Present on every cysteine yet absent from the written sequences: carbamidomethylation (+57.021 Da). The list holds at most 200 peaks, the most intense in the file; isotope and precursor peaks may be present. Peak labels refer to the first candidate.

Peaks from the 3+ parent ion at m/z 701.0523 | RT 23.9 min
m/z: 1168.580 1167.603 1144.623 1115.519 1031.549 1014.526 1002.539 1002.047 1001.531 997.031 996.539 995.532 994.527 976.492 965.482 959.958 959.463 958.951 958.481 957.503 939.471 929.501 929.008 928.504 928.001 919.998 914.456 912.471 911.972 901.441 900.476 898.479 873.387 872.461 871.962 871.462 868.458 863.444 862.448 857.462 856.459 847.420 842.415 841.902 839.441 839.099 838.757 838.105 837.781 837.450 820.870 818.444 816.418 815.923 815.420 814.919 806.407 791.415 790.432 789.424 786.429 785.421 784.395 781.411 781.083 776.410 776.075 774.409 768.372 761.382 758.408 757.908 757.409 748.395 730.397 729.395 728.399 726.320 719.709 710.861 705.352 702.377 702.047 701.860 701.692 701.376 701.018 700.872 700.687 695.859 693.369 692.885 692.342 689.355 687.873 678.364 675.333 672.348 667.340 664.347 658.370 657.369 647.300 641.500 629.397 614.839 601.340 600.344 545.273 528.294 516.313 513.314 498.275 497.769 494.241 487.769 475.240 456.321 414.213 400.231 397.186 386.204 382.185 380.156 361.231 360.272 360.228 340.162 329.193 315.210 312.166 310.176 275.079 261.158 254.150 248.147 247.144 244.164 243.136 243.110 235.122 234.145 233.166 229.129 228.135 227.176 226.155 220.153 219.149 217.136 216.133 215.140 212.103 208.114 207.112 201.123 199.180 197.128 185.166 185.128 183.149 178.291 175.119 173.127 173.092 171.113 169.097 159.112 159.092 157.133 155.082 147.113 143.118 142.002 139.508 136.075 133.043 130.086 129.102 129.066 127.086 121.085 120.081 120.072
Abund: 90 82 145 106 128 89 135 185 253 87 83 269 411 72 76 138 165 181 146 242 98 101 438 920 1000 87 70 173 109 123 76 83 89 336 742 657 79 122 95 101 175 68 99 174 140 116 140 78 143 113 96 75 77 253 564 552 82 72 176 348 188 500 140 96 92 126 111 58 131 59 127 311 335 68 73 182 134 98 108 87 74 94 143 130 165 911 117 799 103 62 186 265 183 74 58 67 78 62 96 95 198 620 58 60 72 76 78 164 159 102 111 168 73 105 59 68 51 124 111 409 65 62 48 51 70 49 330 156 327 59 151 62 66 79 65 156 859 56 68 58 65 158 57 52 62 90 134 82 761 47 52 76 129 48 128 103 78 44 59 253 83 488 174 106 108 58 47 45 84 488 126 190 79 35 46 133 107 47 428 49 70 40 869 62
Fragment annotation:
175.119 → y1+ +R
329.193 → y3+ +PG
400.231 → y4+ +A
513.314 → y5+ +L
600.344 → y6+ +S
657.369 → y7+ +G
728.399 → y8+ +A
785.421 → y9+ +G
856.459 → y10+ +A
957.503 → y11+ +T
692.885 → y15++
757.409 → y16++ +E
814.919 → y17++ +D
871.462 → y18++ +L
928.001 → y19++ +L
1001.531 → y20++ +F
247.144 → b2+ +VF
360.228 → b3+ +L
774.409 → b7+
1031.549 → b9+ +RT
1144.623 → b10+ +I
312.166 → y3-NH3+
748.395 → y16-H2O++
806.407 → y17-NH3++
862.448 → y18-H2O++
229.129 → b2-H2O+
1014.526 → b9-NH3+
614.839 → b11-NH3++
678.364 → b13-H2O++
219.149 → a2+
127.086 → int. PG-CO
129.066 → int. AG
155.082 → int. PG
157.133 → int. LA-CO
169.097 → int. AP
173.092 → int. TA
173.127 → int. SL-CO
185.128 → int. LA
197.128 → int. TI-H2O
199.180 → int. LL-CO
201.123 → int. SL
215.140 → int. TI
227.176 → int. LL
233.166 → int. FL-CO
261.158 → int. FL
120.081 → immonium F
121.085 → immonium F isotope
220.153 → a2+ isotope
248.147 → b2+ isotope
361.231 → b3+ isotope
658.370 → y7+ isotope
757.908 → y16++ isotope
758.408 → y16++ 2nd isotope
786.429 → y9+ isotope
815.420 → y17++ isotope
815.923 → y17++ 2nd isotope
816.418 → y17++ 3rd isotope
857.462 → y10+ isotope
871.962 → y18++ isotope
872.461 → y18++ 2nd isotope
928.504 → y19++ isotope
929.008 → y19++ 2nd isotope
929.501 → y19++ 3rd isotope
ID: VFLLDEGRTITAGAGSLAPGR
Conf.: almost certain, 99%
Alternative assignments: none
Modifications: none | Formula: C92H153N27O29 | Calculated mass: 2100.1328 Da | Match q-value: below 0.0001 | Taxon: Mus musculus | Neutral mass: 2100.135 Da

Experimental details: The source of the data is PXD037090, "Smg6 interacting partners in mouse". Sample from Mus musculus. Sample conditions: material: chromatoid body from testis; genotype: control (Smg6 floxed, Ngn3-Cre negative); extract: DDX4 immunoprecipitation (chromatoid body isolation). The peptides come from proteins digested with trypsin. Note that the data were acquired on LTQ Orbitrap Elite with HCD fragmentation.